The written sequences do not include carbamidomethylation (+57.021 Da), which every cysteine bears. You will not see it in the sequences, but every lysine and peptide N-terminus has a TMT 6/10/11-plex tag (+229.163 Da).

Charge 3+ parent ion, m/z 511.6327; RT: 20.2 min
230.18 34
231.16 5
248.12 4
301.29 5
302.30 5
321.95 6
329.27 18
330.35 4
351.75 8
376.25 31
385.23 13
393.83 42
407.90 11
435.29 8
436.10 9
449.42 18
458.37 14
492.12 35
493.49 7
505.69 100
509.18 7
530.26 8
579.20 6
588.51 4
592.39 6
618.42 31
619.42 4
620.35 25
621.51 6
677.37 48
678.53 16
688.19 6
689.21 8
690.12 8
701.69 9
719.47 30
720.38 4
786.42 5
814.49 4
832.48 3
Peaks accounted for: y1+ +K = 376.25, y3+ +LE = 618.42, y4+ +T = 719.47, b1+ +V = 329.27, b3+ +YQ = 620.35, b4+ +G = 677.37, b5+ +H = 814.49, b5++ = 407.90, b6++ +T = 458.37, b6-H2O++ = 449.42, a1+ = 301.29, a3+ = 592.39, p-H2O+++ = 505.69, y3+ isotope = 619.42, b3+ isotope = 621.51, b4+ isotope = 678.53, y4+ isotope = 720.38
Assignment: VYQGHTLEK
Est. probability: 99%
Molecular formula: C64[13C]8H115N15[15N]2O19 | Calculated monoisotopic mass: 1531.8764 Da | Precursor mass error: -0.1 ppm | Share of listed intensity explained: 60% | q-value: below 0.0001 | Observed mass: 1531.876 Da

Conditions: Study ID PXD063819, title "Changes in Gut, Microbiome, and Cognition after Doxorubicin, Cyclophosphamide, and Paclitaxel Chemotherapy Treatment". The sample originates from Mus musculus. The proteins had been digested by trypsin. Mass spectrometer: Orbitrap Eclipse. Fragment masses are of low resolution, good to about 0.5 m/z.